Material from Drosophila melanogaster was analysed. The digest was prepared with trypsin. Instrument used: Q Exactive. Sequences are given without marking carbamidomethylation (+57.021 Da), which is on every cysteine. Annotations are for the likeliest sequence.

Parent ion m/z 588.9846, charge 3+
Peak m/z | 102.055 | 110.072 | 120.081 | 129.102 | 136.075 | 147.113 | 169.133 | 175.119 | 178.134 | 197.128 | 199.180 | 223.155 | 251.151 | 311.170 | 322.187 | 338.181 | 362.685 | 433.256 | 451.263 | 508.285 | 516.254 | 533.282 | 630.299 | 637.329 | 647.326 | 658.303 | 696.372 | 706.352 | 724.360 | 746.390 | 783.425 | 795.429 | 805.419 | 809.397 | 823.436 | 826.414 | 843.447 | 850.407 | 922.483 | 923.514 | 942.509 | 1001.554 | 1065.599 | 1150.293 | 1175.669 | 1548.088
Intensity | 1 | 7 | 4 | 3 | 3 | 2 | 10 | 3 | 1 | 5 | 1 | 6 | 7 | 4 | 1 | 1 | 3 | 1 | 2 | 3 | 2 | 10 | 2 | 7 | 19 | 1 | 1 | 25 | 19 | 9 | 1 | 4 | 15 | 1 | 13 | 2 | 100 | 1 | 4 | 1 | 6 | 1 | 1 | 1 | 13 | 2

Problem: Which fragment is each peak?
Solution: y1 +R (175.12), y2 +F (322.19), y4 +PN (533.28), y5 +N (647.33), y6 +V (746.39), y7 +P (843.45), y8 +V (942.51), b2 +HI (251.15), b3 +S (338.18), b4 +L (451.26), b5 +G (508.29), b6 +E (637.33), b7 +S (724.36), b7^2 (362.69), b8 +V (823.44), b9 +V (922.48), y4-NH3 (516.25), y5-NH3 (630.30), y7-NH3 (826.41), b4-H2O (433.26), b7-H2O (706.35), b8-H2O (805.42), b10-H2O (1001.55), a2 (223.16), a8 (795.43), VP-CO internal (169.13), VP internal (197.13), PVN internal (311.17), imm(E) (102.06), imm(H) (110.07), imm(F) (120.08)

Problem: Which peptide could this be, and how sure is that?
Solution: HISLGESVVPVNPNFR, near certain

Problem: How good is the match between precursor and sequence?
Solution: From the calculated m/z, 588.9846, an error of +0.1 ppm follows.

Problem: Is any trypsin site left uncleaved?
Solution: No missed sites.

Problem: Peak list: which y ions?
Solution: y1, y2, y4, y5, y6, y7 and y8.